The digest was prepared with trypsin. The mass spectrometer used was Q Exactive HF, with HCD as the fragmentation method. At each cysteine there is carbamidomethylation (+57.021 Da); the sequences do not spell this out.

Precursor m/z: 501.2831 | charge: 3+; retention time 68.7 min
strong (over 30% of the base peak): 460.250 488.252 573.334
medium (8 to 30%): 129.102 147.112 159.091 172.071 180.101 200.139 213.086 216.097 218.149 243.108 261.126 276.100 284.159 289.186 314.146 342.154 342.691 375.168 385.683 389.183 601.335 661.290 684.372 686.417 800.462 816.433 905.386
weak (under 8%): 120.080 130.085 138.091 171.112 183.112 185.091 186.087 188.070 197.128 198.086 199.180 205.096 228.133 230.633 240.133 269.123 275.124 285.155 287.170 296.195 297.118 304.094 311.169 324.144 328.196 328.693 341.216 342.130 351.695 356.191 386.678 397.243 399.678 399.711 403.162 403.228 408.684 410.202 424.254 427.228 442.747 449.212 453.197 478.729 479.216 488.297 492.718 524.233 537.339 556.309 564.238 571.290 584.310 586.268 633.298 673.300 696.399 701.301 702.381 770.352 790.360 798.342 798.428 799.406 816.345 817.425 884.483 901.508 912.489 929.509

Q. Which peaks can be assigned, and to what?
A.
y1	147.112
y2	218.149
y3	289.186
y4	403.228
y5	460.250
y6	573.334
y6^2+	287.170
y7	686.417
y8	800.462
y9	901.508
b2	261.126
b3	389.183
b4	488.252
b5	601.335
b6	702.381
b7	816.433
b8	929.509
y1-H2O	129.102
y1-NH3	130.085
y2-H2O	200.139
y6-NH3	556.309
y9-NH3	884.483
y9-NH3^2+	442.747
b2-CH4SO	197.128
b4-CH4SO	424.254
b5-CH4SO	537.339
b5-NH3	584.310
b6-H2O	684.372
b7-NH3	799.406
b8-NH3	912.489
internal-IG	171.112
internal-GN	172.071
internal-NA	186.087
internal-TN-H2O	198.086
internal-TN	216.097
internal-QV	228.133
internal-GNA	243.108
internal-M(ox)Q	276.100
internal-IGN	285.155
internal-GNAA	314.146
internal-QVL	341.216
internal-IGNA	356.191
internal-M(ox)QV	375.168

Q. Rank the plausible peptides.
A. IM(ox)QVLTNIIGNAAK (confidence 99%)

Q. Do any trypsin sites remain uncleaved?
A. Missed cleavages: none.

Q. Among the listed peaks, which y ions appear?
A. y1, y2, y3, y4, y5, y6, y7, y8 and y9.

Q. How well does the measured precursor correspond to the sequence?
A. Error in ppm: -3.9 (calculated m/z 501.2851).

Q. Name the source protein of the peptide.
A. histidine kinase (NVIE_005590, A0A060HDF3), residues 448 to 461.